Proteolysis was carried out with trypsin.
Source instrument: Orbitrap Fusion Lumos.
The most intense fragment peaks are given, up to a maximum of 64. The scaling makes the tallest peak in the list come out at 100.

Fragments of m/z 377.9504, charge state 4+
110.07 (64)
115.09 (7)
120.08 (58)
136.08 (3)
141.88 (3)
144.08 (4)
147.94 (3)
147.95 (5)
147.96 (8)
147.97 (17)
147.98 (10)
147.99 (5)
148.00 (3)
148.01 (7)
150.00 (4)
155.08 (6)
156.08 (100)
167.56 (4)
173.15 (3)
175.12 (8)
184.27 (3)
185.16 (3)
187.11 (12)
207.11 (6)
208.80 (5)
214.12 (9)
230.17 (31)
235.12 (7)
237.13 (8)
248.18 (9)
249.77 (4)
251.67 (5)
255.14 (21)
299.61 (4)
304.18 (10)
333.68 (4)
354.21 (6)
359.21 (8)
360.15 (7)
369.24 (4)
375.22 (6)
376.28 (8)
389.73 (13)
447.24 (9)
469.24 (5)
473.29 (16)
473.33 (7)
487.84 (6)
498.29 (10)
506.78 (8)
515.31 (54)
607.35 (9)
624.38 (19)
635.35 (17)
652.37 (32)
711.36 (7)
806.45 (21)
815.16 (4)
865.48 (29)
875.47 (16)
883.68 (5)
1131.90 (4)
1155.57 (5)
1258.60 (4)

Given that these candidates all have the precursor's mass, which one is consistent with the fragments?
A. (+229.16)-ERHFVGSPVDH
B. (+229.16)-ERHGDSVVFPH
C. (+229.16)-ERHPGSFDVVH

(+229.16)-ERHPGSFDVVH, option C. Compare the matched b and y ions: 4 for A, 5 for B and 11 for C.

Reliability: 99%
Assigned peaks: {"y1": 156.08, "y2": 255.14, "y3": 354.21, "y4": 469.24, "b1": 359.21, "b2": 515.31, "b3": 652.37, "b4(2+)": 375.22, "b5": 806.45, "b6(2+)": 447.24, "b8": 1155.57, "y2-H2O": 237.13, "b2-NH3": 498.29, "b3-NH3": 635.35, "b6-H2O": 875.47, "a3": 624.38, "int PG": 155.08, "int HP": 235.12, "H immonium": 110.07, "F immonium": 120.08, "tag ion": 230.17}